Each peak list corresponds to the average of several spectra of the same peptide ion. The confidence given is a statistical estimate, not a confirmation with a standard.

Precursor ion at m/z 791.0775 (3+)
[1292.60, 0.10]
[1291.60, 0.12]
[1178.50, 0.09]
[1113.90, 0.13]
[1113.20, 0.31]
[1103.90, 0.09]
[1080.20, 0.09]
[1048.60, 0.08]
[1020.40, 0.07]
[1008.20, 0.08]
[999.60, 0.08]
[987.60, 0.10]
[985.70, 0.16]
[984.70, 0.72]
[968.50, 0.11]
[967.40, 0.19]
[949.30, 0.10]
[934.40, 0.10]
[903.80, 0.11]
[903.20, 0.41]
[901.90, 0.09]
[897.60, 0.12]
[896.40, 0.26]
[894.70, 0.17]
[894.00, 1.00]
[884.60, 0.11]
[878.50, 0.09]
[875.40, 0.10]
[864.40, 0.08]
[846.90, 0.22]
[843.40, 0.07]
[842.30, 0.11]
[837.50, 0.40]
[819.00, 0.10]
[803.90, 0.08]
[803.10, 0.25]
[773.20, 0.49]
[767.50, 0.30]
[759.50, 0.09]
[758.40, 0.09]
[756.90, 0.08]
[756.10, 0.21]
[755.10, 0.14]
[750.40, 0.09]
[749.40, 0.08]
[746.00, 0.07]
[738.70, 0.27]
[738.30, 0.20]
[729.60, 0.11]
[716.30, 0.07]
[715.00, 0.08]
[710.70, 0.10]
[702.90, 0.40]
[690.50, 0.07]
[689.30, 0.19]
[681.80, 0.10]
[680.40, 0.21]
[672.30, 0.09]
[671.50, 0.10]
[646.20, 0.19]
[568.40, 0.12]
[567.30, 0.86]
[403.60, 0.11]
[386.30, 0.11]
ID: IAATFNAPSFSALIAESLYQEK (firm, 99%)
Mods: none; Elemental formula: C109H167N25O34; Calculated monoisotopic mass: 2370.2107 Da; Backbone bonds with an ion: 14 of 21; Source protein: UDP-glucose:glycoprotein glucosyltransferase (gpt1, Q09140); Residues: 26-47; Residues whose order the peaks leave open: I1-T4, N6-A7, P8-F10, S11-A12
Peak assignments: 567.30: y4, 680.40: y5, 767.50: y6, 896.40: y7, 967.40: y8, 842.30: y15++, 934.40: y17++, 1008.20: y18++, 689.30: b7, 1020.40: b10, 1178.50: b12, 1291.60: b13, 646.20: b13++, 702.90: b14++, 738.70: b15++, 803.10: b16++, 846.90: b17++, 903.20: b18++, 984.70: b19++, 1048.60: b20++, 1113.20: b21++, 749.40: y6-H2O, 878.50: y7-H2O, 729.60: b15-H2O++, 837.50: b17-H2O++, 894.00: b18-H2O++, 568.40: y4 isotope, 897.60: y7 isotope, 968.50: y8 isotope, 1292.60: b13 isotope

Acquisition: The sample was prepared from Schizosaccharomyces pombe. Fragmented by CID. Low-resolution MS/MS; allow 0.5 m/z on fragment masses.